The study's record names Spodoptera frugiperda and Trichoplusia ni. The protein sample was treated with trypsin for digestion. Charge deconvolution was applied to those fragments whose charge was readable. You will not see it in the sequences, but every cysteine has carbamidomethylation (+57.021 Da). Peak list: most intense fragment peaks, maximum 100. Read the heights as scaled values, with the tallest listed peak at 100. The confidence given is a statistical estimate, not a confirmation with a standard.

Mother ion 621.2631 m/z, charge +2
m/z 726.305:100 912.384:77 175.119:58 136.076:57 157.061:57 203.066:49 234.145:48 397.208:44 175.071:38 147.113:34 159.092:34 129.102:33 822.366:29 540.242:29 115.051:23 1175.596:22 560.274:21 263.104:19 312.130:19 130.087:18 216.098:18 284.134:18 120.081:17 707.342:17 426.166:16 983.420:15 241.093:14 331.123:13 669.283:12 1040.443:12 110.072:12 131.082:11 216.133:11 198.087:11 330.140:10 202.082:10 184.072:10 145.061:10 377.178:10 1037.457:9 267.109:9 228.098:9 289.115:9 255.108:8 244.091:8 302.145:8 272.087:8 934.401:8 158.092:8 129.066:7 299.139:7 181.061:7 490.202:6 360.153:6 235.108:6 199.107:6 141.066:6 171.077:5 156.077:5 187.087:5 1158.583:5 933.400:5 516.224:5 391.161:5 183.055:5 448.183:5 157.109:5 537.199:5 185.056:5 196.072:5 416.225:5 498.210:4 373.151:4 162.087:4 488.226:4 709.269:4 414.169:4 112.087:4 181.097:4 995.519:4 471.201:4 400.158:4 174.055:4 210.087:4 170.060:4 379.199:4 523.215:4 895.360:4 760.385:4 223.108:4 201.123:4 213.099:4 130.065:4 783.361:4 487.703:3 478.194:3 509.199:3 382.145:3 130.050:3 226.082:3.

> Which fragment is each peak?
175.119 is y1; 377.178 is y3; 540.242 is y4; 669.283 is y5; 726.305 is y6; 912.384 is y7; 983.420 is y8; 1040.443 is y9; 115.051 is b2; 202.082 is b3; 330.140 is b5; 516.224 is b6; 157.109 is y1-H2O; 158.092 is y1-NH3; 360.153 is y3-NH3; 523.215 is y4-NH3; 895.360 is y7-NH3; 448.183 is y7-NH3 2+; 184.072 is b3-H2O; 241.093 is b4-H2O; 312.130 is b5-H2O; 498.210 is b6-H2O; 302.145 is a5; 488.226 is a6; 198.087 is internal SGA-H2O; 216.098 is internal SGA; 373.151 is internal WGE; 112.087 is imm. R-NH3; 136.076 is imm. Y; 159.092 is imm. W

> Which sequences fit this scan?
- GGSGAWGEYSDR - near certain, 99%